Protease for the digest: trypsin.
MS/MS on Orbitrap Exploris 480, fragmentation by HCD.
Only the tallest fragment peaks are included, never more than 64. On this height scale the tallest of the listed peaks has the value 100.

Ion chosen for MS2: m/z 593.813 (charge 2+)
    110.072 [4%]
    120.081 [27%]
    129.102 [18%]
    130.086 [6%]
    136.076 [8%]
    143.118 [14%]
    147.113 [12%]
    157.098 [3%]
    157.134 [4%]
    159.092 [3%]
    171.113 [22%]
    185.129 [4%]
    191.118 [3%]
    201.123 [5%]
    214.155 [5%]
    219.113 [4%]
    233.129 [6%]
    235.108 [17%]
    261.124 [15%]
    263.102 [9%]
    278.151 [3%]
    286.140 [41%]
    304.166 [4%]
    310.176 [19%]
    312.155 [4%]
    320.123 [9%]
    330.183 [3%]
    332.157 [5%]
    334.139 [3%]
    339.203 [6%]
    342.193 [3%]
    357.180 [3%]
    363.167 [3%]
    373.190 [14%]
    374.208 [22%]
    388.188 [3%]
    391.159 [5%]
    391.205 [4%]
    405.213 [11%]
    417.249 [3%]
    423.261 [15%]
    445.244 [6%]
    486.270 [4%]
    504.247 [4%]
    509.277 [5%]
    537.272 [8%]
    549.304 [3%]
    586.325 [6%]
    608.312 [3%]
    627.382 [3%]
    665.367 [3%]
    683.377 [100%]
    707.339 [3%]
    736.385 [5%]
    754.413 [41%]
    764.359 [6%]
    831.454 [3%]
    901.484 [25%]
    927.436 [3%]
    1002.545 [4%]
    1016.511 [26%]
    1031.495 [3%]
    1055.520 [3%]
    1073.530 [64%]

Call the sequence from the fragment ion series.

The precursor m/z of 593.813 at charge 2+ translates to a neutral mass of 1185.611 Da.

y ions: C-terminus first, starting mass water plus a proton (19.018):
y1 147.113: +128.095 = K
y2 310.176: +163.063 = Y
y3 423.261: +113.085 = L/I
y4 586.325: +163.064 = Y
y5 683.377: +97.052 = P
y6 754.413: +71.036 = A
y7 901.484: +147.071 = F
y8 1016.511: +115.027 = D
y9 1073.530: +57.019 = G
Between the last y ion and the whole peptide (MH+): 113.09 = L/I

b series from the N-terminal end, starting value H+ (1.007):
b2 171.113: +170.106 = a gap (could be A + V, or G + L/I, in either order)
b3 286.140: +115.027 = D
b5 504.247: +218.107 = a gap (could be A + F, in either order)
b7 764.359: +260.112 = a gap (could be L/I + M(+15.99), or P + Y, in either order)
Delta mass, final b ion to full peptide (MH+ minus water): 404.25 = a gap that this step does not resolve

The peptide in the match is LGDFAPYLYK, at 1185.607 Da by calculation. Note that the steps do not separate L from I.

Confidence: 99%
Labelled peaks:
120.08  imm F
129.10  y1-H2O
130.09  y1-NH3
136.08  imm Y
143.12  a2
147.11  y1
171.11  b2
191.12  internal FA-CO
219.11  internal FA
233.13  internal PY-CO
235.11  internal DF-CO
261.12  internal PY
263.10  internal DF
286.14  b3
310.18  y2
320.12  internal GDF
334.14  internal DFA
342.19  y5++
374.21  internal PYL
391.16  internal GDFA
423.26  y3
445.24  internal APYL
504.25  b5
537.27  y9++
586.33  y4
683.38  y5
754.41  y6
764.36  b7
901.48  y7
1016.51  y8
1055.52  y9-H2O
1073.53  y9